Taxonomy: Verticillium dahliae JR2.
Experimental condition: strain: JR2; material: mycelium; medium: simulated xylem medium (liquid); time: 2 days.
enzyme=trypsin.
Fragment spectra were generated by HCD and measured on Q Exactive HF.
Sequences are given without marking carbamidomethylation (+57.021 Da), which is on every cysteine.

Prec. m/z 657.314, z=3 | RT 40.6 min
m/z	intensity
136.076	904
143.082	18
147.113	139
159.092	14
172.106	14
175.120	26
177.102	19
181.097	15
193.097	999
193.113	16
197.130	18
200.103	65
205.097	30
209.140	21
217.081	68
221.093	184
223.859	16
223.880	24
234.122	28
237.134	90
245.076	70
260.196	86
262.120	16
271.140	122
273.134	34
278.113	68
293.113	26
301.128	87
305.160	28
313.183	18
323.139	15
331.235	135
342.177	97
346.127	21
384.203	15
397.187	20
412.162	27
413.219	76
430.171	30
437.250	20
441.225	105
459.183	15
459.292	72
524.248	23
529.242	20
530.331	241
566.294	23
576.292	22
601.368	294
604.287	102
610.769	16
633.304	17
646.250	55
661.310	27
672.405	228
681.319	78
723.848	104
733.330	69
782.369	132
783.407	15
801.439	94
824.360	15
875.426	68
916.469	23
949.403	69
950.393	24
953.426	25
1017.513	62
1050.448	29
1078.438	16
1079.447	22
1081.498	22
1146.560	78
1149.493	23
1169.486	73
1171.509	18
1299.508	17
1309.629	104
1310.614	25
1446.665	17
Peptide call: GYGFVHYETDEAAAQAIK (confident)
Mods: none
Molecular formula: C89H128N22O29
Monoisotopic mass: 1968.9218 Da
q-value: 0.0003
Neutral mass: 1968.920 Da
Fragment annotation: 193.097 (a2); 136.076 (Y immonium); 601.368 (y6); 530.331 (y5); 672.405 (y7); 221.093 (b2); 147.113 (y1); 331.235 (y3); 271.140 (internal AAQ); 441.225 (internal GFVH); 723.848 (y13 2+); 1309.629 (y12); 342.177 (internal AAAQ); 801.439 (y8); 237.134 (internal VH); 301.128 (internal HY); 260.196 (y2); 1146.560 (y11); 1169.486 (b10); 459.292 (y4); 245.076 (internal DE); 875.426 (y16 2+); 278.113 (b3); 217.081 (internal TD); 200.103 (internal AQ); 1017.513 (y10); 273.134 (internal HY-CO); 430.171 (internal HYE); 205.097 (internal GF); 661.310 (b6); 412.162 (internal HYE-H2O); 293.113 (internal YE); 953.426 (b8); 524.248 (b5); 916.469 (y9); 346.127 (internal ETD); 209.140 (internal VH-CO); 529.242 (internal VHYE); 177.102 (internal GF-CO); 143.082 (internal AA); 1446.665 (y13); 384.203 (internal FVH); 824.360 (b7)